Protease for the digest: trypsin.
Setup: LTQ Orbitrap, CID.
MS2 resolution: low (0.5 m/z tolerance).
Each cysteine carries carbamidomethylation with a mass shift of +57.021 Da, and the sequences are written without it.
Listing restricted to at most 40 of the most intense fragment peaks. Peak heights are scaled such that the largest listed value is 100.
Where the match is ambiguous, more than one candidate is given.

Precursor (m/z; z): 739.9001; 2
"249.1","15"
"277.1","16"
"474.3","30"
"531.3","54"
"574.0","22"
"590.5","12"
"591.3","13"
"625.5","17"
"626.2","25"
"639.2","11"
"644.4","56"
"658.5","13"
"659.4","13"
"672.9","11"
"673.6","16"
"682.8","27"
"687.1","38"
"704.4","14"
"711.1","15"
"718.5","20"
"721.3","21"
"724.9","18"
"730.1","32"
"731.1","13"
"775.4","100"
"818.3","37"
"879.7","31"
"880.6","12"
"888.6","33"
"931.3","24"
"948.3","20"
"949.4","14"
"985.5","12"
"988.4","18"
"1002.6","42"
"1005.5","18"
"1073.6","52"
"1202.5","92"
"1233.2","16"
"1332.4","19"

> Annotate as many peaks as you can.
249.1  a2
277.1  b2
474.3  y4
531.3  y5
591.3  b5
644.4  y6
658.5  y12++
704.4  b6
775.4  y7
888.6  y8
985.5  y9-NH3
988.4  b9-NH3
1002.6  y9
1005.5  b9
1073.6  y10
1202.5  y11

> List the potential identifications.
1) YLEANLMLGDIVK 0.99

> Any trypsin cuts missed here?
No site was missed.

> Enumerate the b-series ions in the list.
b2, b5, b6 and b9.

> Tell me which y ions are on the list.
y4, y5, y6, y7, y8, y9, y10, y11 and y12.

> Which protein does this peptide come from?
Pyruvate carboxylase (FXB42_08135, A0A5D0WNG0, Acetobacterium wieringae), residues 868 to 880; the same sequence is also encoded elsewhere (other genes: 1).